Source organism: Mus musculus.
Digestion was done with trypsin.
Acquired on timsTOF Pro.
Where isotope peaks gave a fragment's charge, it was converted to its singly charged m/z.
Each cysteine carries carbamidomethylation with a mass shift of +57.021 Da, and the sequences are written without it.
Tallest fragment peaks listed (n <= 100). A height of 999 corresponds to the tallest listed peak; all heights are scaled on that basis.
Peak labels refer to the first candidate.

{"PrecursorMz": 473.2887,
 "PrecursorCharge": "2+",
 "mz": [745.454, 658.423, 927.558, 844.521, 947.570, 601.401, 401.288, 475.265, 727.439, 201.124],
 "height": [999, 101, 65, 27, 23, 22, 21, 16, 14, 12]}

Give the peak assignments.
y3+ +ILR (401.288); y4+ +K(+72.02) (601.401); y5+ +G (658.423); y6+ +S (745.454); y7+ +V (844.521); b2+ +TV (201.124); y6-H2O+ (727.439)

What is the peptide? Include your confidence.
TVSGK(+72.02)ILR 90%

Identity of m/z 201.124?
m/z 201.124: b2+, the first 2 residues (TV), charge 1+.